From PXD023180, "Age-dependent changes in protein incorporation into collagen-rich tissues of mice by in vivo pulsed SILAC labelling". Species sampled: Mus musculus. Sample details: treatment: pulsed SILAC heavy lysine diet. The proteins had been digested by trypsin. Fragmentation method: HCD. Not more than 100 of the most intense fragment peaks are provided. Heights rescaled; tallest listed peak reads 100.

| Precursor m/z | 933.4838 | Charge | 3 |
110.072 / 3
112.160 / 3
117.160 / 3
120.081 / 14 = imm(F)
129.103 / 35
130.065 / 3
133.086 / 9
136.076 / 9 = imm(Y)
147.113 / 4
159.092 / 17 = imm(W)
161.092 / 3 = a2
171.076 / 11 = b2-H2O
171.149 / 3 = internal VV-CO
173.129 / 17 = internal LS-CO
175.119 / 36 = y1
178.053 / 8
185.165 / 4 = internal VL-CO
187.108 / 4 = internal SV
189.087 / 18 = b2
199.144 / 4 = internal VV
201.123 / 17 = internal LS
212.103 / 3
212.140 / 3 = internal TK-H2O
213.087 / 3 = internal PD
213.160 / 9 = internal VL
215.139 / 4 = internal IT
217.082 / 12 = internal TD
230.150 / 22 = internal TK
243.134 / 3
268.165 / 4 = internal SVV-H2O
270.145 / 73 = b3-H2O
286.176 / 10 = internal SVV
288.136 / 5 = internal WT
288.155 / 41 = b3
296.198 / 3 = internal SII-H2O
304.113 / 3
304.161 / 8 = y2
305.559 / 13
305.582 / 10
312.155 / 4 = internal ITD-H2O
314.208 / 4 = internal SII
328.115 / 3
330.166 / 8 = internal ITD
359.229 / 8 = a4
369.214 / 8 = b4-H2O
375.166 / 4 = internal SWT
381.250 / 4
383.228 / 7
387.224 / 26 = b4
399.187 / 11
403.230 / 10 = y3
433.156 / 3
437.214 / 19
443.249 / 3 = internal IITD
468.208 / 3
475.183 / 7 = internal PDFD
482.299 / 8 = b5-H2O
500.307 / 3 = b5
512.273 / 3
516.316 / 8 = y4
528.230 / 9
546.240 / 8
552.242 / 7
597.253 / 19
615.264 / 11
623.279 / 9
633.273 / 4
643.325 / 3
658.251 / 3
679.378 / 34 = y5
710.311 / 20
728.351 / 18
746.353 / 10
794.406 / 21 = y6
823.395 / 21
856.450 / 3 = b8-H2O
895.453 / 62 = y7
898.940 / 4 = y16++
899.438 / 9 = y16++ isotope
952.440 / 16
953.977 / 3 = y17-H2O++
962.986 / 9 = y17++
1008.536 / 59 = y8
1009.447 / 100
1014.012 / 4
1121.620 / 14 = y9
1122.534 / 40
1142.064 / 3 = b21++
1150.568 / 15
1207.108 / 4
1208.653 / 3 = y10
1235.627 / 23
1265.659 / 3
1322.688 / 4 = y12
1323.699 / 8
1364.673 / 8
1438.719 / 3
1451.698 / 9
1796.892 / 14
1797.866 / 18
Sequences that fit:
1. TSVVLSWTKPDFDGGSIITDYLVER - 0.99
Mods: none
Formula: C127H196N30O41
Calculated monoisotopic mass: 2797.4174 Da
Intensity explained: 55%
Source protein: Titin (Ttn, A2ASS6)
Residues: 29266-29290
Order taken from the database: T1-S2, S6-T8, P10-D13